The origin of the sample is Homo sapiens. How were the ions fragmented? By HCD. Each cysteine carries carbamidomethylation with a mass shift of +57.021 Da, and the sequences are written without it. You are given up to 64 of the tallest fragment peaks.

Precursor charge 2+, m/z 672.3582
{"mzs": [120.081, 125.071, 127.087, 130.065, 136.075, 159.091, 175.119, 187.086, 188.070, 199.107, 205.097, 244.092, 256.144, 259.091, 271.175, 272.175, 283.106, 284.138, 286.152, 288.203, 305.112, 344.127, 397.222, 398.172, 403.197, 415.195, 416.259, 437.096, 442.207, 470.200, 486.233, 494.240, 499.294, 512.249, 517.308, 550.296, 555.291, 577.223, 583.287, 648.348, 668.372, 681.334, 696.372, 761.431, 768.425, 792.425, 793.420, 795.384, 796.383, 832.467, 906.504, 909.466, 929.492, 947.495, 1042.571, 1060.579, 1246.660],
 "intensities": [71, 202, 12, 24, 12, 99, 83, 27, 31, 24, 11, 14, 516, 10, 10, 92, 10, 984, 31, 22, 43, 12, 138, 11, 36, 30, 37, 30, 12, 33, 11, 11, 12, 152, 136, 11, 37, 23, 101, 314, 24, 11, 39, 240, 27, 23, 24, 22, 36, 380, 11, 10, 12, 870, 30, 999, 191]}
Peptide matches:
1. PWIDAIMTQLR	almost certain, 99%
Elemental formula: C61H98N16O16S; Mass error: -3.6 ppm
Ions assigned: 175.119 y1, 288.203 y2, 416.259 y3, 517.308 y4, 648.348 y5, 761.431 y6, 832.467 y7, 947.495 y8, 1060.579 y9, 1246.660 y10, 284.138 b2, 397.222 b3, 512.249 b4, 583.287 b5, 696.372 b6, 271.175 y2-NH3, 499.294 y4-H2O, 929.492 y8-H2O, 1042.571 y9-H2O, 494.240 b4-H2O, 256.144 a2, 555.291 a5, 668.372 a6, 415.195 internal WID, 486.233 internal WIDA, 159.091 imm(W)